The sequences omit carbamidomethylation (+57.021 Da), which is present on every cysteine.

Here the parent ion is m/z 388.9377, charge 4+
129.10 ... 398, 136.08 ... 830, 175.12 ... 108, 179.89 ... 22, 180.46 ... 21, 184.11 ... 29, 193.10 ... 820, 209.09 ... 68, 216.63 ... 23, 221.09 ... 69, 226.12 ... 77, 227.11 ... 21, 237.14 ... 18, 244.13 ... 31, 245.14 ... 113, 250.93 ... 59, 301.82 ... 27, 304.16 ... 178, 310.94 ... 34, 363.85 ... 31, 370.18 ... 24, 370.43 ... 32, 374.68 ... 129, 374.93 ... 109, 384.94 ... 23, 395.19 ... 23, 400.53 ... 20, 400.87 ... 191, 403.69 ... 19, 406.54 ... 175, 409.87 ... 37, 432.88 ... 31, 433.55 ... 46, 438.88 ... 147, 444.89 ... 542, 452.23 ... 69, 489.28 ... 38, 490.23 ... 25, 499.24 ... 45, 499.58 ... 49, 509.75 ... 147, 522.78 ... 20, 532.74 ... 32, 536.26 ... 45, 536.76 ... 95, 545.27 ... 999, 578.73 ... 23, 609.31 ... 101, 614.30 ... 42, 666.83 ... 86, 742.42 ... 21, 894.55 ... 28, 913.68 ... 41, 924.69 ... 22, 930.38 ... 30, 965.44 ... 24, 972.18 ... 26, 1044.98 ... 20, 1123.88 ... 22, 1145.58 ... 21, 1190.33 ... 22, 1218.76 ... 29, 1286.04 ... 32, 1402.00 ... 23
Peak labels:
Y immonium 136.08
y1 175.12
a2 193.10
y3^2 216.63
b2 221.09
int DK 244.13
y4^2 245.14
y7^3 301.82
y2 304.16
y9^3 363.85
y12^4 374.68
y12^4+i 374.93
y10^3 406.54
y11^3 444.89
y7^2 452.23
y4 489.28
y12^3 499.24
y12^3+i 499.58
y8^2 509.75
b9^2 532.74
y9-H2O^2 536.26
y9-NH3^2 536.76
y9^2 545.27
y10^2 609.31
y11^2 666.83
Best match: GYDKADREEGKER
P(correct): 0.99
PTMs: none; Chemical formula: C63H101N21O25; Monoisotopic mass: 1551.7277 Da; Precursor mass error: -3.9 ppm; Intensity explained: 73%; Backbone bonds with an ion: 10 of 12; Precursor neutral mass: 1551.722 Da; Residues whose order the peaks leave open: R7-E9

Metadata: Species sampled: Homo sapiens. Protease for the digest: trypsin. The spectra were recorded with HCD fragmentation.